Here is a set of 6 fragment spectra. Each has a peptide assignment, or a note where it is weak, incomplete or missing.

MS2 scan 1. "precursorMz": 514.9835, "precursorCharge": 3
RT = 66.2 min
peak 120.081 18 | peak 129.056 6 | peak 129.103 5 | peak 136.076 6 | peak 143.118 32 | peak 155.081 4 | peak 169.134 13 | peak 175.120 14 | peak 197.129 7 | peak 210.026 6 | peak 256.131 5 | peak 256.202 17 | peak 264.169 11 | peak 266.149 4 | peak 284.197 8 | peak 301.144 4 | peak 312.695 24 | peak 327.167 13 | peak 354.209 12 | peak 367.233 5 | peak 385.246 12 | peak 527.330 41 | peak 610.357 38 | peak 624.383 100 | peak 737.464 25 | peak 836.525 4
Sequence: (+57.02)-IITGPAPVLPPAALR - 0.75; or other - 0.25
What each peak is:
a1: 143.118
int GP: 155.081
int PV-CO: 169.134
y1: 175.120
int PV: 197.129
int TGP: 256.131
a2: 256.202
y5^2: 264.169
int PAP: 266.149
b2: 284.197
y6^2: 312.695
int TGPA: 327.167
b3-H2O: 367.233
b3: 385.246
y5: 527.330
b6: 610.357
y6: 624.383
y7: 737.464

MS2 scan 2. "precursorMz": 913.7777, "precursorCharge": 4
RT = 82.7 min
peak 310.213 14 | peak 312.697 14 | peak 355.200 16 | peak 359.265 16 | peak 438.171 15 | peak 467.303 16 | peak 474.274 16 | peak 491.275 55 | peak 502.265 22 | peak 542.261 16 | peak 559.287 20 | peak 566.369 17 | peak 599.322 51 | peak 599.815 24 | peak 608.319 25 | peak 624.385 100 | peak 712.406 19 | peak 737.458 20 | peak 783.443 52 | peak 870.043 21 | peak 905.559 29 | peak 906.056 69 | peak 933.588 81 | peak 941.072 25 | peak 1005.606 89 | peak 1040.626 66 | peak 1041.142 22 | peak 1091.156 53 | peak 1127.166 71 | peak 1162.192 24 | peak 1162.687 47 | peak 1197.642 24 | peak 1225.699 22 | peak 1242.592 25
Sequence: DANIKSPALAFSLAATAQAAPRIITGPAPVLPPAALR via the M+1 peak - 0.90
Explained intensity: 63%
What each peak is:
int PVL: 310.213
y6^2: 312.697
y9^2: 467.303
b10^2: 491.275
b12-H2O^2: 599.322
b12-NH3^2: 599.815
b12^2: 608.319
y6: 624.385
y7: 737.458
y17^2: 870.043
y18^2: 905.559
y18^2+i: 906.056
y9: 933.588
y19^2: 941.072
y21^2: 1040.626
y22^2: 1091.156
y24^2: 1162.192
y24^2+i: 1162.687
b12-H2O: 1197.642

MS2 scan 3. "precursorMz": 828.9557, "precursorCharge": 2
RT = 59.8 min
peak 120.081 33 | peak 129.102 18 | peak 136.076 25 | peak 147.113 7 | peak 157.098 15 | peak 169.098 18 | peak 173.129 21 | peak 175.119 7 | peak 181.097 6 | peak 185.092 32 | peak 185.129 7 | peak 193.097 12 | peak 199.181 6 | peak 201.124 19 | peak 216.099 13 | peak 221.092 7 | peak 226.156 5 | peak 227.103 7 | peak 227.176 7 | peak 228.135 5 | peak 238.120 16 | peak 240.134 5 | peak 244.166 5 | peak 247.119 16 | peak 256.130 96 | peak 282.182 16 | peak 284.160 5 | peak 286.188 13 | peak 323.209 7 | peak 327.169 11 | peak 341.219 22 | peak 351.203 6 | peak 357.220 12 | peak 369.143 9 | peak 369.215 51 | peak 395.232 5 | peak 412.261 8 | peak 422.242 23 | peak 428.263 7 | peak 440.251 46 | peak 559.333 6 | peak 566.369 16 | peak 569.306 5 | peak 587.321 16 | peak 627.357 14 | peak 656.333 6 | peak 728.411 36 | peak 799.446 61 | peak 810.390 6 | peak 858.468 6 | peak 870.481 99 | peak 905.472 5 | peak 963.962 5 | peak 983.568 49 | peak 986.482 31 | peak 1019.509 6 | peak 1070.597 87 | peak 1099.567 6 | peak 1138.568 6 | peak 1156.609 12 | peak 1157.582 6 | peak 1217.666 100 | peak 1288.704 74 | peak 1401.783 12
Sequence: SPALAFSLAATAQAAPR(+14.02) - 0.70; or other - 0.30
What each peak is:
imm(F): 120.081
a2: 157.098
int PA: 169.098
int SL-CO: 173.129
b2: 185.092
int AL: 185.129
int SL: 201.124
a3: 228.135
b3-H2O: 238.120
int AAP: 240.134
b3: 256.130
int PAL: 282.182
y2: 286.188
a4: 341.219
b4-H2O: 351.203
b4: 369.215
b5-H2O: 422.242
y4: 428.263
b5: 440.251
b6-H2O: 569.306
b6: 587.321
y6: 627.357
y7: 728.411
y8: 799.446
b9: 858.468
y9: 870.481
y10: 983.568
y11: 1070.597
y12: 1217.666
y13: 1288.704
y14: 1401.783

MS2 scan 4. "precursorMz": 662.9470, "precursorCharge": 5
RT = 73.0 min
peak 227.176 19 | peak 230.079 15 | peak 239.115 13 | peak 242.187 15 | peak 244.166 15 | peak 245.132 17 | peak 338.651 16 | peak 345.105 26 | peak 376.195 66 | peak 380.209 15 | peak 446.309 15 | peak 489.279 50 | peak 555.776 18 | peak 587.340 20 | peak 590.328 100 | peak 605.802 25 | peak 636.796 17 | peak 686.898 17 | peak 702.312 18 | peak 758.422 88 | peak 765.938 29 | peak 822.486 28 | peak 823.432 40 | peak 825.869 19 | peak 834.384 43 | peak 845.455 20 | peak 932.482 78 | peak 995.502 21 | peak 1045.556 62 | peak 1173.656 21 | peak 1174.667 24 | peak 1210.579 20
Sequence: IITHPNFN(+0.98)GNTLDNDIMLIKLSSPATLNSR - 0.65; or IITHPN(+0.98)FNGNTLDNDIMLIKLSSPATLNSR - 0.10; or other - 0.25
What each peak is, taking the likeliest candidate:
b2: 227.176
int DN: 230.079
int TH: 239.115
int IK: 242.187
int IM: 245.132
int DND: 345.105
y3: 376.195
y4: 489.279
y11^2: 587.340
y5: 590.328
b11^2: 605.802
y7: 758.422
y14^2: 765.938
y15^2: 822.486
b7: 823.432
b15-NH3^2: 825.869
b15^2: 834.384
y8: 845.455
y9: 932.482
b9: 995.502
y10: 1045.556
y11: 1173.656
y11+i: 1174.667
b11: 1210.579

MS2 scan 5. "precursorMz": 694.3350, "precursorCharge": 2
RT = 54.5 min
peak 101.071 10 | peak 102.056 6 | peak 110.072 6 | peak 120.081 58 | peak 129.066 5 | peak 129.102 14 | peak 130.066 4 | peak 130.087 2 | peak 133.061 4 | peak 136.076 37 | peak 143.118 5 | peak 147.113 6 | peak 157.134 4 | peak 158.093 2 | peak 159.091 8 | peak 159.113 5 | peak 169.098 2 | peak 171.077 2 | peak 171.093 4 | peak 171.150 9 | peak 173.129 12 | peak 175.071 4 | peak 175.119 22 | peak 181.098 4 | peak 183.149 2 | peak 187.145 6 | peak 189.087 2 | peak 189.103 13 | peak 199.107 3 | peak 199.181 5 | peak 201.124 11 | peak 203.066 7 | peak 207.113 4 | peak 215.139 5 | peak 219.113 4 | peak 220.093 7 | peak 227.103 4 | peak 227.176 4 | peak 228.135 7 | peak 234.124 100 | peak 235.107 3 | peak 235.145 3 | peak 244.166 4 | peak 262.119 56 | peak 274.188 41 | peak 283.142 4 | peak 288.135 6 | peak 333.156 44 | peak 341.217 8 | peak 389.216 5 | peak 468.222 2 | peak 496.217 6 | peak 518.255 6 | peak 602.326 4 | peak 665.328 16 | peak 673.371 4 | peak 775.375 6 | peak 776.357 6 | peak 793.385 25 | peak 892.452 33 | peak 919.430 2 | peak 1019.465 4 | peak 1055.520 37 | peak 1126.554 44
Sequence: (+57.02)-GFAYVQFEDVR - 0.65; or other - 0.35
What each peak is:
imm(Q): 101.071
imm(E): 102.056
imm(F): 120.081
imm(Y): 136.076
y1-NH3: 158.093
y1: 175.119
int AY-CO: 207.113
int FA: 219.113
int VQ: 228.135
a2: 234.124
int AY: 235.107
b2: 262.119
y2: 274.188
b3: 333.156
y3: 389.216
a4: 468.222
b4: 496.217
y4: 518.255
y5: 665.328
y6-H2O: 775.375
y6-NH3: 776.357
y6: 793.385
y7: 892.452
y8: 1055.520
y9: 1126.554

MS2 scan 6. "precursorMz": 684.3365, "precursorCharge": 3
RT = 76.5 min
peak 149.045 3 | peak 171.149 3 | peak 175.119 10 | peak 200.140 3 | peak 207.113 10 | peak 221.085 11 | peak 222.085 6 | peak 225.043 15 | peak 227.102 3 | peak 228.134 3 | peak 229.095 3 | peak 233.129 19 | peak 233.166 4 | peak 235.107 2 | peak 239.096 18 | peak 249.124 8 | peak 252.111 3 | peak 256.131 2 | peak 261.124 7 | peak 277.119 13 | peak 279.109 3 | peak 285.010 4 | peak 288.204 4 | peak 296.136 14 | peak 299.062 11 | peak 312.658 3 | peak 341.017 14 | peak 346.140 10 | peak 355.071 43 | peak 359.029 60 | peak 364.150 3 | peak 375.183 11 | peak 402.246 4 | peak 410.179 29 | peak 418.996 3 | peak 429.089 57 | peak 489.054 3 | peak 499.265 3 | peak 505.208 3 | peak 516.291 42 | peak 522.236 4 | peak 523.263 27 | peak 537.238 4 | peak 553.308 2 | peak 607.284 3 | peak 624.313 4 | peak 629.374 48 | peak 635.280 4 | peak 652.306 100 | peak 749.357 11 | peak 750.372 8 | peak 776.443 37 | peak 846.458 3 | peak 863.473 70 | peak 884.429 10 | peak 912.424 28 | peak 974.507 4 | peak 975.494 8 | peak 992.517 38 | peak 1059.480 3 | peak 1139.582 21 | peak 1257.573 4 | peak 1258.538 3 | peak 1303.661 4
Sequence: (+57.02)-THNLEPYFESFINNLR - 0.50; or TH(+57.02)NLEPYFESFINNLR - 0.25; or other - 0.25
What each peak is, taking the likeliest candidate:
y1: 175.119
int NL-CO: 200.140
int SF-CO: 207.113
int EP: 227.102
int NL: 228.134
int NN: 229.095
int PY-CO: 233.129
int SF: 235.107
int FE-CO: 249.124
int HN: 252.111
int PY: 261.124
int FE: 277.119
y2: 288.204
b2: 296.136
int FES-H2O: 346.140
int FES: 364.150
b6^2: 375.183
y3: 402.246
b3: 410.179
y4-NH3: 499.265
y4: 516.291
b4: 523.263
int EPYF: 537.238
a5: 624.313
y5: 629.374
b5-NH3: 635.280
b5: 652.306
b6: 749.357
y6: 776.443
y7: 863.473
a7: 884.429
b7: 912.424
y8-H2O: 974.507
y8-NH3: 975.494
y8: 992.517
b8: 1059.480
y9: 1139.582
b10-NH3: 1258.538

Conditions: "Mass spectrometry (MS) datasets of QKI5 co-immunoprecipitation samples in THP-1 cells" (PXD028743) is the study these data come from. Origin (species): Homo sapiens. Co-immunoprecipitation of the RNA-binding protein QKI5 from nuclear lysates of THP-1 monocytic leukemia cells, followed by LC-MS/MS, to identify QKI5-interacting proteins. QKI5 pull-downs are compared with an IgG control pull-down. Recorded for this sample: strain: THP-1; material: nuclear lysate; treatment: anti-QKI5 immunoprecipitation. Digest: trypsin. For these measurements the instrument was Q Exactive and fragmentation was done by HCD.